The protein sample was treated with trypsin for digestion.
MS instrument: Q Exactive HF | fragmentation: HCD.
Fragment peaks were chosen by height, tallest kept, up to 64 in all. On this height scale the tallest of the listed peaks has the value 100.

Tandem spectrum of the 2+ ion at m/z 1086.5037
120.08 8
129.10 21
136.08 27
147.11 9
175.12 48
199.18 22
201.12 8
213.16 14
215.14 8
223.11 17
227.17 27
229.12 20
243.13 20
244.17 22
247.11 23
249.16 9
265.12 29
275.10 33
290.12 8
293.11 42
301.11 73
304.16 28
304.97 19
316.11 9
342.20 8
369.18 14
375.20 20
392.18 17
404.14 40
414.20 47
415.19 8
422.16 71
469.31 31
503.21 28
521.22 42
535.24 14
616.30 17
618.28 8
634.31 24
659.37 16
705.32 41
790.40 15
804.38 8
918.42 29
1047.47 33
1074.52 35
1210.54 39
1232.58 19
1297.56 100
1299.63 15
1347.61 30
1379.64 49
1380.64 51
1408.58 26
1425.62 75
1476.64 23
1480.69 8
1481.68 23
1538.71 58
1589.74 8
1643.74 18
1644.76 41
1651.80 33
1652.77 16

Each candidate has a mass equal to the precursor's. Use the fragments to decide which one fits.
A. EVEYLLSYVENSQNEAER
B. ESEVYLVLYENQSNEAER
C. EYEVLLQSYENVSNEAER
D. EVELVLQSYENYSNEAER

Which one? C, EYEVLLQSYENVSNEAER. b and y ions matched to peaks: 10 for A, 5 for B, 17 for C and 6 for D.

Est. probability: 0.99
Fragment matches:
1297.56	y11
1425.62	y12
422.16	b3
1538.71	y13
175.12	y1
293.11	b2
521.22	b4
705.32	y6
404.14	b3-H2O
1210.54	y10
1047.47	y9
275.10	b2-H2O
1651.80	y14
918.42	y8
265.12	a2
304.16	y2
503.21	b4-H2O
136.08	imm. Y
227.17	LL internal
1408.58	y12-NH3
634.31	b5
199.18	LL-CO internal
229.12	EV internal
375.20	y3
392.18	YEV internal
616.30	b5-H2O
213.16	VL internal
201.12	EV-CO internal
415.19	NVSN internal
804.38	y7
342.20	EVL internal
618.28	y5